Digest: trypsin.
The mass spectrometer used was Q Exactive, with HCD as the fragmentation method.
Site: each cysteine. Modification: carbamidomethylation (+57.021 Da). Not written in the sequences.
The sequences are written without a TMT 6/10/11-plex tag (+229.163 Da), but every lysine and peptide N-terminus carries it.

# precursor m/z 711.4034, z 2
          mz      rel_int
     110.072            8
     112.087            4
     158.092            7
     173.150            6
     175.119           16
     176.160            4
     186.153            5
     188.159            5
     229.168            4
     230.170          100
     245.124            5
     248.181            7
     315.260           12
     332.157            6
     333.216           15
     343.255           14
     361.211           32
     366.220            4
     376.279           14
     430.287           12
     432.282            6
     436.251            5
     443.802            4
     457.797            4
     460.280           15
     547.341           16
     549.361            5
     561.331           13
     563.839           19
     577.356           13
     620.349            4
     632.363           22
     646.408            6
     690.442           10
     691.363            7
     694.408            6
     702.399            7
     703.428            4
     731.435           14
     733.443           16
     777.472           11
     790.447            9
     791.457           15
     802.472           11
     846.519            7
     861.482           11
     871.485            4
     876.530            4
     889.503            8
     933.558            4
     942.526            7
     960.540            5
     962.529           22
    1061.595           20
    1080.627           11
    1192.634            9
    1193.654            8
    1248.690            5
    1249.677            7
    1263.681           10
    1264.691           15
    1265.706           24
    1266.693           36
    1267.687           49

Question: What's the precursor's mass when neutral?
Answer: 1420.792 Da, found by subtracting 1.00728 from the m/z and multiplying the difference by 2.

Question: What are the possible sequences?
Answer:
- MVTAVASALSSR | 0.99

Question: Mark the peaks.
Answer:
112.087	immonium R-NH3
158.092	y1-NH3
175.119	y1
230.170	cleaved tag
245.124	y2-NH3
332.157	y3-NH3
333.216	a1
361.211	b1
432.282	a2
460.280	b2
561.331	b3
632.363	b4
702.399	precursor-H2O^2
731.435	b5
790.447	y8
802.472	b6
861.482	y9
871.485	b7-H2O
889.503	b7
942.526	b8-H2O
960.540	b8
962.529	y10
1061.595	y11
Likely interfering peptide: LSFISVGNK/2 at m/z 711.94, with y1 376.279, b2 430.287, y3 547.341, b3 577.356, y4 646.408, b4 690.442, y5 733.443, b5 777.472, b7 933.558, y8 1080.627